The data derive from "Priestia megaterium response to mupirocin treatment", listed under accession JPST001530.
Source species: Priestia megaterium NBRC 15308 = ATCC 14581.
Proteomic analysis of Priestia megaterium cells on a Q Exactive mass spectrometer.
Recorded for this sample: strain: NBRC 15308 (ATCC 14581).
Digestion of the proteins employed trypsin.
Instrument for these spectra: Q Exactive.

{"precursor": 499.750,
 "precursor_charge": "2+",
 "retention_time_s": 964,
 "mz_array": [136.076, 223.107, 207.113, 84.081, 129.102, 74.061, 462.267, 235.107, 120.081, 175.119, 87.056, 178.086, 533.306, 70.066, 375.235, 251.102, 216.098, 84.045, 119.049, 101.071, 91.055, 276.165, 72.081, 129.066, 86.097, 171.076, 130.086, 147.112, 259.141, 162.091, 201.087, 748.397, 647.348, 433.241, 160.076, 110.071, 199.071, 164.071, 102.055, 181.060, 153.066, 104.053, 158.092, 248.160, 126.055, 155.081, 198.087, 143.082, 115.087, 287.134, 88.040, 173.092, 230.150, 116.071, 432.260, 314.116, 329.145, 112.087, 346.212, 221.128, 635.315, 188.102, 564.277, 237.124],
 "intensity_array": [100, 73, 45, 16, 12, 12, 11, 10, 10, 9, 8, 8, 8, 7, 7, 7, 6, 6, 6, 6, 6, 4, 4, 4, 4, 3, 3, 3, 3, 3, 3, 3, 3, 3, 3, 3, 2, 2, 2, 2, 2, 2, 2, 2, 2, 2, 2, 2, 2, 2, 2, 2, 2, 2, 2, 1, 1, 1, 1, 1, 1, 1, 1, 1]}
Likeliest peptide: SYTNASVTR, near certain, 99%
Mods: none
Formula: C41H67N13O16
Monoisotopic mass: 997.4829 Da
Explained intensity: 57%
Source protein: Uncharacterized protein (BG04_4633, A0A0B6ARQ2)
Protein positions: 283-291
Organism: Priestia megaterium
Observed mass: 997.485 Da
Stretches of unproven order: S1-Y2
Marked peaks: 72.081: imm. V, 74.061: imm. T, 87.056: imm. N, 112.087: imm. R-NH3, 136.076: imm. Y, 158.092: y1-NH3, 175.119: y1, 188.102: internal TN-CO, 198.087: internal TN-H2O, 216.098: internal TN, 223.107: a2, 251.102: b2, 259.141: y2-NH3, 276.165: y2, 287.134: internal TNA, 375.235: y3, 462.267: y4, 533.306: y5, 647.348: y6, 748.397: y7